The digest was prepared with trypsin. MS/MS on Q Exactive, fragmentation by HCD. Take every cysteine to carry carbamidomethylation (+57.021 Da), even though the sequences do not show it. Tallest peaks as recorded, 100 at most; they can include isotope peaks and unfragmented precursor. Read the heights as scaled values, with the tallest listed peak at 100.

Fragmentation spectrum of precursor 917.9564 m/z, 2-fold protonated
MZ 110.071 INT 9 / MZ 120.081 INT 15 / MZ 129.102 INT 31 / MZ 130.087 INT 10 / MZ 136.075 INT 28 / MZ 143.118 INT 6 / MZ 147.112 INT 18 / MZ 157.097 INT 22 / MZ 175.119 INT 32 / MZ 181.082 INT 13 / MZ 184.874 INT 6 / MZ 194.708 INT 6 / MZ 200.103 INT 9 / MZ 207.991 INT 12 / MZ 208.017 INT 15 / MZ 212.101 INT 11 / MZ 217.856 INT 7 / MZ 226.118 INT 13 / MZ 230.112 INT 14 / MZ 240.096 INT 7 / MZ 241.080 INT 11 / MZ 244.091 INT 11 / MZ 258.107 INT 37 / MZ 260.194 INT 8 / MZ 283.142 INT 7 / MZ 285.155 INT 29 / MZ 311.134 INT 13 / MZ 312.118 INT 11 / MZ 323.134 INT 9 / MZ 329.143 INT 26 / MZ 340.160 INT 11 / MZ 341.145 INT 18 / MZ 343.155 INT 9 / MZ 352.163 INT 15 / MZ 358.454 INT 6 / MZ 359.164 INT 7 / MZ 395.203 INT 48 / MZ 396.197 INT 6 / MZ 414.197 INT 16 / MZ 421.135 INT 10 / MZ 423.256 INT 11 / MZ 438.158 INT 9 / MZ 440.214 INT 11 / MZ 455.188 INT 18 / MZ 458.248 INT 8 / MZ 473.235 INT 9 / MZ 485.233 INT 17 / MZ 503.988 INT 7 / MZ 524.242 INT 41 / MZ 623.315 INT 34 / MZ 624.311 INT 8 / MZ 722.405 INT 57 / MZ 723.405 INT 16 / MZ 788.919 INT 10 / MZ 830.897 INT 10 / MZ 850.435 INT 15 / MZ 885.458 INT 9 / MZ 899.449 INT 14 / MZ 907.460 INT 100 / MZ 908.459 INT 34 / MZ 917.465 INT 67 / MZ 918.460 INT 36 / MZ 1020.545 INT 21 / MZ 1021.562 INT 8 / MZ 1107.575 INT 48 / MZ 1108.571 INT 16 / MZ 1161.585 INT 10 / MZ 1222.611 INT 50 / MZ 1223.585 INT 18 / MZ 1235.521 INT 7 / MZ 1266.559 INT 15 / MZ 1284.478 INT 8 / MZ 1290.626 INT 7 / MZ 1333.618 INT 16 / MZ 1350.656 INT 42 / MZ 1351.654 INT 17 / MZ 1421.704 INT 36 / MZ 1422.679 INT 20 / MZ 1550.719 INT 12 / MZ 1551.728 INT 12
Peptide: GVQEAQDSIGQVVEGYR
Confidence: confident, 99%
Elemental formula: C77H123N23O29
Theoretical neutral mass: 1833.8857 Da
Precursor mass error: +6.8 ppm
Matched intensity: 58%
Cleavages seen: 13 of 16
Neutral mass: 1833.898 Da
Order not shown by the fragments: G1-V2, Q11-V12, G15-Y16
Annotation: 175.12 y1, 395.20 y3, 524.24 y4, 623.32 y5, 850.44 y7, 907.46 y8, 1020.55 y9, 1107.58 y10, 1222.61 y11, 1350.66 y12, 1421.70 y13, 1550.72 y14, 157.10 b2, 285.16 b3, 414.20 b4, 485.23 b5, 1333.62 y12-NH3, 830.90 y15-H2O(2+), 1422.68 b14-H2O, 129.10 a2, 200.10 int AQ, 230.11 int QE-CO, 240.10 int QE-H2O, 244.09 int QD, 258.11 int QE, 311.13 int QEA-H2O, 329.14 int QEA, 136.08 Imm-Y, 908.46 y8 M+1, 1108.57 y10 M+1, 1351.65 y12 M+1, 1551.73 y14 M+1